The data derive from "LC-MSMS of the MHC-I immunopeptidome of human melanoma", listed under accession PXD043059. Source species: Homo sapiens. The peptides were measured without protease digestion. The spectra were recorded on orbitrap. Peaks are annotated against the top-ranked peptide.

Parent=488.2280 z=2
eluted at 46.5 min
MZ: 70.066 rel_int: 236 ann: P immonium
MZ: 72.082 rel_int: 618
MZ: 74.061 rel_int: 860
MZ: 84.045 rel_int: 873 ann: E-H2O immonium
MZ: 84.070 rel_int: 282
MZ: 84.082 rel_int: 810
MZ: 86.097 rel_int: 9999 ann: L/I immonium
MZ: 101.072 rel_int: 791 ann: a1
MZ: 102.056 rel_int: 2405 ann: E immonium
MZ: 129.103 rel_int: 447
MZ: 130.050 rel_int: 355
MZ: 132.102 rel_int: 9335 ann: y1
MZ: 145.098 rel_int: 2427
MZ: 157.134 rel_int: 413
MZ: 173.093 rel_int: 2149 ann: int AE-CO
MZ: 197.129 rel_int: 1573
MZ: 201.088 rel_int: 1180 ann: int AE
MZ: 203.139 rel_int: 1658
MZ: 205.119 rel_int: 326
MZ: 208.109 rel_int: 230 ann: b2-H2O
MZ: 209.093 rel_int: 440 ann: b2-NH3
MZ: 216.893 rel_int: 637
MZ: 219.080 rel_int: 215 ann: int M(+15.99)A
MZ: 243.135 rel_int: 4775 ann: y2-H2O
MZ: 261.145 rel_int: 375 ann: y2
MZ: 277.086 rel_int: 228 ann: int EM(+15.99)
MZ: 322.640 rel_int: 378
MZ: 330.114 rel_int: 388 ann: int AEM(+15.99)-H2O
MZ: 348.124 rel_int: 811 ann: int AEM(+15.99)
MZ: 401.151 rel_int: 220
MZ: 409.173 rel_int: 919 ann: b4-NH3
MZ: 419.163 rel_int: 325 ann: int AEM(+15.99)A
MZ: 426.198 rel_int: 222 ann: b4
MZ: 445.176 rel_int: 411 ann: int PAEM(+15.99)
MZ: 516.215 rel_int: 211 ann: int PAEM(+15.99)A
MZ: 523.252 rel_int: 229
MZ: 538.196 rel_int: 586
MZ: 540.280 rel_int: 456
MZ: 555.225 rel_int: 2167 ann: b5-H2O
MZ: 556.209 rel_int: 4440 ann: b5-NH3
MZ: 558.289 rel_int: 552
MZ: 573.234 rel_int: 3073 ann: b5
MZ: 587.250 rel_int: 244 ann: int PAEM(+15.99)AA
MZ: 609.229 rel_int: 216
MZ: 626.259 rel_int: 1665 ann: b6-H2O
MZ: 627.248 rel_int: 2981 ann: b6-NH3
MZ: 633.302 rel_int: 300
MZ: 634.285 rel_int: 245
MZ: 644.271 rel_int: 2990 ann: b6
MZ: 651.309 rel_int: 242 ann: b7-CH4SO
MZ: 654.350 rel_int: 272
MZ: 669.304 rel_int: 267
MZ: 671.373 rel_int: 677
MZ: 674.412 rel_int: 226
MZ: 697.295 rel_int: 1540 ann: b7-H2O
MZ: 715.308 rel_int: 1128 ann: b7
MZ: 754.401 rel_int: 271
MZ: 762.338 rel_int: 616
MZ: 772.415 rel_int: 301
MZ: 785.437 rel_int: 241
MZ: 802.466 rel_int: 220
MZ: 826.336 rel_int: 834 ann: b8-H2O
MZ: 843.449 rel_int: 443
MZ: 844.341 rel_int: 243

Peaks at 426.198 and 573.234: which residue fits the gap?
The interval measures 147.036 and matches methionine (M) with oxidation, residue mass 147.035.

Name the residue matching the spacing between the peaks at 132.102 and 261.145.
Gap 129.043: glutamate (E), residue mass 129.043.

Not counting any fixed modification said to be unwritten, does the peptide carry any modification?
Yes. The peptide carries the following: oxidation on M5.

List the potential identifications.
QPAEM(+15.99)AAEL (confidence 0.99)

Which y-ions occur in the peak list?
y1 and y2.

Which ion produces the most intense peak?
The identity of the m/z 86.097 peak is L/I immonium: the immonium ion of leucine or isoleucine.